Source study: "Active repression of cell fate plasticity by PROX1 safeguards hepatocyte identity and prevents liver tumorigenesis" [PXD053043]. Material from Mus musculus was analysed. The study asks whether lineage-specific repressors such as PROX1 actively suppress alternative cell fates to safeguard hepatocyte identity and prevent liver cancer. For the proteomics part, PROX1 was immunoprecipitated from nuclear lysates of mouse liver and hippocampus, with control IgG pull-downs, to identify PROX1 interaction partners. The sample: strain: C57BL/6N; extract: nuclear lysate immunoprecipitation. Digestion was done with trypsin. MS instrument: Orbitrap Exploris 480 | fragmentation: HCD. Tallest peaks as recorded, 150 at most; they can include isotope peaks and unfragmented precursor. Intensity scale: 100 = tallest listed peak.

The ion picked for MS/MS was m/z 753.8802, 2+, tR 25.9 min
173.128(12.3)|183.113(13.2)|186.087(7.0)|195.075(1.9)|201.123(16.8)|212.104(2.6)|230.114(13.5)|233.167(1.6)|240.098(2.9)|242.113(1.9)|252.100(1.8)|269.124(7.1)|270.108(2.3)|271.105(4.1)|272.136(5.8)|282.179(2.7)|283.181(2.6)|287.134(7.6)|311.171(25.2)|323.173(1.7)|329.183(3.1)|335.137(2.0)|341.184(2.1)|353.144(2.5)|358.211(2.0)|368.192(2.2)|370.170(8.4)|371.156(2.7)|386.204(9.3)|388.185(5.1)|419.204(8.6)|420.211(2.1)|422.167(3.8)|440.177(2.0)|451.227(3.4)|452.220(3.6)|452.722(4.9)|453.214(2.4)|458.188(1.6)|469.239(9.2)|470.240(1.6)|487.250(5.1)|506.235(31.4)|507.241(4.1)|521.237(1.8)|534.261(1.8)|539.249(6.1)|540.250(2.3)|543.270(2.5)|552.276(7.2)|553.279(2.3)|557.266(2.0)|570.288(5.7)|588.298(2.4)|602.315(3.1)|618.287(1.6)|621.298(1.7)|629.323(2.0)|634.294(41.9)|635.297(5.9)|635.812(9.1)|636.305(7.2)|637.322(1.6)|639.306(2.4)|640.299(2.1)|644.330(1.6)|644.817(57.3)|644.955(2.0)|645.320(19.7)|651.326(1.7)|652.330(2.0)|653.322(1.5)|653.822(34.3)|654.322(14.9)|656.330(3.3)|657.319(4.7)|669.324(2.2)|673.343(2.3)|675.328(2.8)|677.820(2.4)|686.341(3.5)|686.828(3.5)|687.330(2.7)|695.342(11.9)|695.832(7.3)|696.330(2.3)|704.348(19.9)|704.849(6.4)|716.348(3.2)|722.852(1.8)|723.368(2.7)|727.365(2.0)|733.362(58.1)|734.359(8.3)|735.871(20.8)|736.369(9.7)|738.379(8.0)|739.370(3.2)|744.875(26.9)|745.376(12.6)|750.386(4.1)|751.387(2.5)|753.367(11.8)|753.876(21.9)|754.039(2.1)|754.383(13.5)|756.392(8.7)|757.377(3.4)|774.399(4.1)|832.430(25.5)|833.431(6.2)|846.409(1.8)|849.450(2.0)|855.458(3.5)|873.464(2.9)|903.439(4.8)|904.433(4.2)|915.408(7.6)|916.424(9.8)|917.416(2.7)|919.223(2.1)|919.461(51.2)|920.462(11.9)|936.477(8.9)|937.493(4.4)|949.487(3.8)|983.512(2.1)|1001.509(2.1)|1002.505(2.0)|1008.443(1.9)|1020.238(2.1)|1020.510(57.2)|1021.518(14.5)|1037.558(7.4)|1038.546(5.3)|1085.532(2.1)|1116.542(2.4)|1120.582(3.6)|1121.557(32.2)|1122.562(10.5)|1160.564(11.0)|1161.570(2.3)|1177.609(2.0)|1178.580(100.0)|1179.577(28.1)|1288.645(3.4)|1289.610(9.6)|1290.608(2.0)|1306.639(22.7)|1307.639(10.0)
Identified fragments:
- y2, 272.136
- y3, 419.204
- y4, 506.235
- y5, 634.294
- y6, 733.362
- y7, 832.430
- y8, 919.461
- y9, 1020.510
- y10, 1121.557
- y11, 1178.580
- y12, 1306.639
- y12^2, 653.822
- y13^2, 704.348
- b2, 201.123
- b3, 329.183
- b4, 386.204
- b5, 487.250
- b6, 588.298
- b7, 675.328
- b8, 774.399
- b9, 873.464
- y8-18^2, 451.227
- y10-18^2, 552.276
- y11-18, 1160.564
- y12-17, 1289.610
- y12-18^2, 644.817
- y13-18^2, 695.342
- y13-17^2, 695.832
- b2-18, 183.113
- b3-18, 311.171
- b4-18, 368.192
- b5-18, 469.239
- b6-18, 570.288
- b7-18, 657.319
- b8-18, 756.392
- b8-17, 757.377
- b9-18, 855.458
- b10-18, 983.512
- a2, 173.128
- a4, 358.211
- p-18^2, 744.875
- p^2, 753.876
- int QG, 186.087
- int TQ-18, 212.104
- int TQ, 230.114
- int TQG-18, 269.124
- int TQG, 287.134
- int TQGT, 388.185
- y3 isotope, 420.211
- b5-18 isotope, 470.240
- y4 isotope, 507.241
- y5 isotope, 635.297
- y12-18^2 isotope, 645.320
- y12^2 isotope, 654.322
- y13-17^2 isotope, 696.330
- y13^2 isotope, 704.849
- y6 isotope, 734.359
- p-18^2 isotope, 745.376
- p^2 isotope, 754.383
- y7 isotope, 833.431
- y8 isotope, 920.462
- y9 isotope, 1021.518
- y10 isotope, 1122.562
- y11-18 isotope, 1161.570
- y11 isotope, 1179.577
- y12-17 isotope, 1290.608
- y12 isotope, 1307.639
Sequence: VTQGTTSVVQSFN(-nh3)R
Confidence: favoured
Precursor neutral mass: 1505.746 Da